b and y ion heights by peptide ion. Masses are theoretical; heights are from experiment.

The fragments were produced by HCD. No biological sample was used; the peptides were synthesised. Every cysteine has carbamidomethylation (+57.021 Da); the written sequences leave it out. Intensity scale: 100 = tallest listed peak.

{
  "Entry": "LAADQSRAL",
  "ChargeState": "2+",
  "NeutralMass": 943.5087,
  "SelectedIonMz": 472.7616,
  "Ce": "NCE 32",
  "mz_array": [132.102,185.128,203.139,256.166,287.669,359.240,371.193,446.272,574.331,689.358,742.384,760.395,813.421,831.432],
  "intensity_array": [2,42,1,3,1,2,1,14,37,32,4,100,2,51],
  "label": ["y1","b2","y2","b3","y5++","y3","b4","y4","y5","y6","b7","y7","b8","y8"]
}

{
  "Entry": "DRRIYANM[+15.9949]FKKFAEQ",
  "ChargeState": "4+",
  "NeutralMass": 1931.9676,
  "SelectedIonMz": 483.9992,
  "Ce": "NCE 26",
  "mz_array": [147.076,214.622,276.119,346.171,445.236,480.591,518.753,529.614,553.293,554.620,592.287,596.307,615.303,622.320,656.335,720.382,750.414],
  "intensity_array": [40,2,2,3,8,3,7,3,18,1,4,100,1,3,2,2,2],
  "label": ["y1","b3++","y2","b8+++","b7++","b11+++","b8++","b12+++","b13+++","y13+++","b9++","b14+++","y10++","y5","b10++","b11++","y6"]
}

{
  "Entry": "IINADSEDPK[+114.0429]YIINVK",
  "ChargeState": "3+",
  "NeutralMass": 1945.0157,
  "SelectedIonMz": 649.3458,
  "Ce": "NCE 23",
  "mz_array": [147.113,227.175,246.181,341.218,360.224,412.255,473.308,527.282,544.827,586.392,599.291,602.340,710.378,749.456,767.891,803.410,858.384,860.431,916.973,1088.646,1203.673,1360.638],
  "intensity_array": [3,21,2,5,4,2,5,2,27,4,1,2,4,8,8,16,8,100,14,6,2,1],
  "label": ["y1","b2","y2","b3","y3","b4","y4","b5","y8++","y5","b10++","y9++","y11++","y6","y12++","y13++","b8","y14++","y15++","y8","y9","b11"]
}